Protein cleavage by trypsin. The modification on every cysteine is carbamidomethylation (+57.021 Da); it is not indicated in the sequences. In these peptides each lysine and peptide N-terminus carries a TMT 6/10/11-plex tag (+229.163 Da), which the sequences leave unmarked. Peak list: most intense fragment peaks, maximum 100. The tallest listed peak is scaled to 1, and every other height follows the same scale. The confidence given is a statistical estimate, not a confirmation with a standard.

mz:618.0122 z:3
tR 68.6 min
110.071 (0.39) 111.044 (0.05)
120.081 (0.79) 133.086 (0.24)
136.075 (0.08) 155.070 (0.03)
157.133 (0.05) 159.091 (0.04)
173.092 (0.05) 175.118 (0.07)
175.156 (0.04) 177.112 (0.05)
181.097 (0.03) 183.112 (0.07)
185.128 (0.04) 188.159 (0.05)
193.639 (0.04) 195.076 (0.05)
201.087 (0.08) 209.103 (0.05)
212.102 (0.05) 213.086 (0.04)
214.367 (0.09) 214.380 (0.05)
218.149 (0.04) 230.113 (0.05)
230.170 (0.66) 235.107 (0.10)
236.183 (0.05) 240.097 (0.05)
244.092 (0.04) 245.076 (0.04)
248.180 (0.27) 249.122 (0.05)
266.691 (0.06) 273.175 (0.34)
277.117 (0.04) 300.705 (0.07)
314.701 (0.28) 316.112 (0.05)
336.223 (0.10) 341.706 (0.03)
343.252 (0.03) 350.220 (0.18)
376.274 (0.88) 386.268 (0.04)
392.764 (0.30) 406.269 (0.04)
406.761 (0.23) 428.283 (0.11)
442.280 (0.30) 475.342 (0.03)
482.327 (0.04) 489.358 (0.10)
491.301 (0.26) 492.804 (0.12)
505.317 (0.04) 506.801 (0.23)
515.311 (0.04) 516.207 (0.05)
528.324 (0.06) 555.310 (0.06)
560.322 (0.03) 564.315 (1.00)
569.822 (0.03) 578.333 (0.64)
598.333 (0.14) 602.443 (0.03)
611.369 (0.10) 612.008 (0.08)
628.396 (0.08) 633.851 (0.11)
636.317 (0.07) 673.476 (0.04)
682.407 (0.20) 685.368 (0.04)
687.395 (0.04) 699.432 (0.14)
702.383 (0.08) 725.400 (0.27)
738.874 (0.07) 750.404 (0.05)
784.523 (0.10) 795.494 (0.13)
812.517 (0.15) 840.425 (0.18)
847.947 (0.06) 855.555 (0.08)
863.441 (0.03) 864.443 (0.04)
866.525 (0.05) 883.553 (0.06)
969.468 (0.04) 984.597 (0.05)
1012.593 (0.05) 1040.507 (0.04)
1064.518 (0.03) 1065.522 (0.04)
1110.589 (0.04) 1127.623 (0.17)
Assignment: RIEALAEDFSDK
Confidence: 0.99
Mods: only the fixed ones
Molecular formula: C76[13C]8H136N18[15N]2O26
Monoisotopic mass: 1851.0144 Da
Mass error: +0.2 ppm
Bond coverage: 10 of 11
Ion assignments: imm. F = 120.081 | internal AL-CO = 157.133 | internal EA-CO = 173.092 | internal AL = 185.128 | b_1(2+) = 193.639 | internal EA = 201.087 | cleaved tag = 230.170 | internal FS = 235.107 | internal ED = 245.076 | b_3(2+) = 314.701 | internal AED = 316.112 | b_4-NH3(2+) = 341.706 | b_4(2+) = 350.220 | y_1 = 376.274 | b_1 = 386.268 | b_5(2+) = 406.761 | b_6(2+) = 442.280 | b_2-NH3 = 482.327 | y_2 = 491.301 | b_7(2+) = 506.801 | b_8-H2O(2+) = 555.310 | y_3-H2O = 560.322 | b_8(2+) = 564.315 | y_3 = 578.333 | b_3-NH3 = 611.369 | prec-H2O(3+) = 612.008 | b_3 = 628.396 | b_4-NH3 = 682.407 | b_4 = 699.432 | y_4 = 725.400 | b_11(2+) = 738.874 | a_5 = 784.523 | b_5-NH3 = 795.494 | b_5 = 812.517 | y_5 = 840.425 | a_6 = 855.555 | b_6-NH3 = 866.525 | b_6 = 883.553 | y_6 = 969.468 | a_7 = 984.597 | b_7 = 1012.593 | y_7 = 1040.507 | b_8-NH3 = 1110.589 | b_8 = 1127.623